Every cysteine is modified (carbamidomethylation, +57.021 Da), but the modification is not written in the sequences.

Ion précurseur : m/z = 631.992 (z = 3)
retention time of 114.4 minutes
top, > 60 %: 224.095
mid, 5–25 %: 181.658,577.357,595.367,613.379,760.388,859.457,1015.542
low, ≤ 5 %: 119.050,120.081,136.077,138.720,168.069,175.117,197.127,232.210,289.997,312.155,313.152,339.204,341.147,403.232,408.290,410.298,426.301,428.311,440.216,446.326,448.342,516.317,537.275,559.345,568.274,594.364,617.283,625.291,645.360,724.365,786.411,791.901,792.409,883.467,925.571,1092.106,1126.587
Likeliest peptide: (-17.03)-QLSPGADVQGVVDELVER [almost certain]
Molecular formula: C81H132N22O30
Calculated monoisotopic mass: 1892.9480 Da
Share of listed intensity explained: 19%
Backbone bonds with an ion: 9 of 17
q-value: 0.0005
Organism: Mycobacterium tuberculosis
Precursor neutral mass: 1892.954 Da
Order not shown by the fragments: Q1-S3, P4-A6, D7-Q9, G10-V11, V16-E17
What each peak is:
175.117 → y1
197.127 → a2
312.155 → b3
403.232 → y3
516.317 → y4
537.275 → b6
645.360 → y5
760.388 → y6
791.901 → y15++
792.409 → y15++ iso1
859.457 → y7
883.467 → y17-NH3++
1015.542 → y9
1126.587 → y10-NH3

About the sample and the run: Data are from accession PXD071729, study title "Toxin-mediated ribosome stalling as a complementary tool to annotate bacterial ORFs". Organism of origin: Mycobacterium tuberculosis H37Rv. Digestion was done with trypsin. Acquisition instrument: Orbitrap Eclipse.